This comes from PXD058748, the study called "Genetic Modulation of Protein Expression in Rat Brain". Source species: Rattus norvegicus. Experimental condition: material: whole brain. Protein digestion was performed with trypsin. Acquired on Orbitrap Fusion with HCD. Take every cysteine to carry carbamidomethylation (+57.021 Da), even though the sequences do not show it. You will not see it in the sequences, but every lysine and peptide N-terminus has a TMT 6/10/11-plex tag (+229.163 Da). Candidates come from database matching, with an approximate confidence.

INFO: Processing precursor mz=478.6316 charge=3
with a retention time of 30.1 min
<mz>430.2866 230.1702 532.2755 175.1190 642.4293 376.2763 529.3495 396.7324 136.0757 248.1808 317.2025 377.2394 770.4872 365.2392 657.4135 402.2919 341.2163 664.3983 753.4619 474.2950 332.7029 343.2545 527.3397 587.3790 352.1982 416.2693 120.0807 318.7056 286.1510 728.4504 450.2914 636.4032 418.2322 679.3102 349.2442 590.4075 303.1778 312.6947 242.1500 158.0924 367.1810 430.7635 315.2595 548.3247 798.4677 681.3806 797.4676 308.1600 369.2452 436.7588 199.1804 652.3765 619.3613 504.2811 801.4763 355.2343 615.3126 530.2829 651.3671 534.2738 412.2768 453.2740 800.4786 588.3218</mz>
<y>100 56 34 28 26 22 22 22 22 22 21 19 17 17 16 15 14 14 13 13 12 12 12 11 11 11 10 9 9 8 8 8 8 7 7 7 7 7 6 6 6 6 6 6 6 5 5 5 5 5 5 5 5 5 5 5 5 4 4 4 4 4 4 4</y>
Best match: SLPHQLLLQR
Estimated probability: 0.99
Formula: C62[13C]4H113N18[15N]O16; Mass error: +0.9 ppm; Bonds covered: 8 of 9; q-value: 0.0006; Measured neutral mass: 1432.873 Da; Residues the ladder does not order: none
Fragment assignments: {"430.2866": "b2", "230.1702": "cleaved tag", "175.1190": "y1", "642.4293": "y5", "529.3495": "y4", "396.7324": "b5(2+)", "317.2025": "b1", "770.4872": "y6", "402.2919": "a2", "664.3983": "b4", "753.4619": "y6-17", "332.7029": "b4(2+)", "527.3397": "b3", "286.1510": "y2-17", "636.4032": "a4", "303.1778": "y2", "242.1500": "int(QL)", "158.0924": "y1-17", "355.2343": "int(QLL)", "412.2768": "b2-18", "453.2740": "b6(2+)"}